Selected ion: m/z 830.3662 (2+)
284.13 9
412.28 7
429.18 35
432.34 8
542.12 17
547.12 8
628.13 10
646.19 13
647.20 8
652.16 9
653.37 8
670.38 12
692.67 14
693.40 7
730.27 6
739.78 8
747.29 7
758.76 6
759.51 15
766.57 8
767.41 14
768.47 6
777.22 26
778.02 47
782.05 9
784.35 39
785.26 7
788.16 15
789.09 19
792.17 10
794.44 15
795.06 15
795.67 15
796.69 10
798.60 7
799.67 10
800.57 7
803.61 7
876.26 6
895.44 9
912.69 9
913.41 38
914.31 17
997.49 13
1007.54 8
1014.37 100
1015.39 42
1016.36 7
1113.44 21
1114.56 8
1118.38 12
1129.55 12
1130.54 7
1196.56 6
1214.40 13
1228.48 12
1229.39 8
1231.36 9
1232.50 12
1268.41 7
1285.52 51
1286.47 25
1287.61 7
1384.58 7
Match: DC[Carbamidomethyl]VGDVTENQIC[Carbamidomethyl]NK[Label:13C(6)15N(2)] - almost certain
Modifications: carbamidomethylation on C2, carbamidomethylation on C12 and a heavy SILAC label on K14
Molecular formula: C58[13C]6H106N18[15N]2O27S2
Calculated mass: 1658.7120 Da
Bond coverage: 10 of 13
Taxon: Homo sapiens
Matched peaks:
mz,ion
429.18,y3+
542.12,y4+
670.38,y5+
784.35,y6+
913.41,y7+
1014.37,y8+
1113.44,y9+
1228.48,y10+
1285.52,y11+
1384.58,y12+
547.12,b5+
646.19,b6+
747.29,b7+
876.26,b8+
1118.38,b10+
1231.36,b11+
895.44,y7-H2O+
1268.41,y11-NH3+
628.13,b6-H2O+
1214.40,b11-NH3+
785.26,y6+ iso1
914.31,y7+ iso1
1015.39,y8+ iso1
1114.56,y9+ iso1
1229.39,y10+ iso1
1286.47,y11+ iso1

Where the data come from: Sample origin: Homo sapiens. SILAC-labelled (light/medium/heavy) RPE-1 cells lysed in NP40 buffer; GFP nanotrap immunoisolation; pooled beads eluted in LDS buffer; SDS-PAGE separation; LC-MS/MS on LTQ Orbitrap Velos. The sample: strain: RPE-1; material: cell lysate; extract: GFP nanotrap immunoprecipitation; silac channels: GFP (light), GFP-SNX3 (medium), GFP-SNX12 (heavy). Cleaved with trypsin. Recorded with CID fragmentation (instrument: LTQ Orbitrap Velos). Fragment tolerance: 0.5 m/z.